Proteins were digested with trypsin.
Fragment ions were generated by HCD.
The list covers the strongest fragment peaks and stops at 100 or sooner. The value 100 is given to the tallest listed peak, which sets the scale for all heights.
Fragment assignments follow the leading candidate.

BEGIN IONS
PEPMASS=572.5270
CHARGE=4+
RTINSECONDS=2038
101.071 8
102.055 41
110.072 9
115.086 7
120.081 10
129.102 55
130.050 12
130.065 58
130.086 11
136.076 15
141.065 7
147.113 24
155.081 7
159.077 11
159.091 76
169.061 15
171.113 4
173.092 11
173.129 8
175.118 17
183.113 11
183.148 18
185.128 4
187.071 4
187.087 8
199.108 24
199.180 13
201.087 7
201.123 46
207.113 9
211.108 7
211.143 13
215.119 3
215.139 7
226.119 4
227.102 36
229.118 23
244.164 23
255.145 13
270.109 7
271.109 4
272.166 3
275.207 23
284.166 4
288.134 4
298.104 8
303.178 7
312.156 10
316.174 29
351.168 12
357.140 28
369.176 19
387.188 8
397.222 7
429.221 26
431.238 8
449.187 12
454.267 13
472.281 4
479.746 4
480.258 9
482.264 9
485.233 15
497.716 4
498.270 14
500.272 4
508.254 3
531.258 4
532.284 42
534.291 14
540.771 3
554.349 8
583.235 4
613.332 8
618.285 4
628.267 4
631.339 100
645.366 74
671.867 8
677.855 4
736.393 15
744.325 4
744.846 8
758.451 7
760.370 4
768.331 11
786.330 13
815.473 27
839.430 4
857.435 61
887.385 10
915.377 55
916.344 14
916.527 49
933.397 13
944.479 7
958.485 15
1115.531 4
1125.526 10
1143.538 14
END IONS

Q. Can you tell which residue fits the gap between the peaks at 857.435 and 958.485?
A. Difference 101.050, in line with threonine (T) (residue mass 101.048).

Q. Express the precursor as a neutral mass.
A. Computed: 2286.079 Da. Method: (m/z − 1.00728) × 4.

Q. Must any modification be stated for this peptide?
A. None.

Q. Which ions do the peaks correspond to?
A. y(1) +K at 147.113, y(2) +K at 275.207, y(5) +GSD at 534.291, y(6) +P at 631.339, y(6)^2+ at 316.174, y(8) +PE at 857.435, y(8)^2+ at 429.221, y(9) +T at 958.485, y(9)^2+ at 479.746, y(12)^2+ +PLW at 677.855, b(2) +EG at 187.071, b(9) at 933.397, b(11) +PL at 1143.538, y(1)-18 at 129.102, y(1)-17 at 130.086, y(6)-18 at 613.332, y(8)-18 at 839.430, b(2)-18 at 169.061, b(3)-18 at 298.104, b(6)-18 at 628.267, b(8)-18 at 786.330, b(9)-18 at 915.377, b(11)-18 at 1125.526, a(1) at 102.055, a(2) at 159.077, a(11) at 1115.531, int. PGSD at 357.140, int. PLW at 397.222, int. PGSDK at 485.233, int. PLWT at 498.270, int. PEPGSD at 583.235, imm(W) at 159.091

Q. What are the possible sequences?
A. EGESSRGTEPLWTPEPGSDKK (99%)
Likely co-fragmented peptide: EVTGIITQGAR, charge 2, m/z 572.82; its peaks: y(1) at 175.118, b(2) at 229.118, y(3) at 303.178, b(4) at 387.188, y(4) at 431.238, b(5) at 500.272, y(5) at 532.284, y(6) at 645.366, y(7) at 758.451, y(8) at 815.473, y(9) at 916.527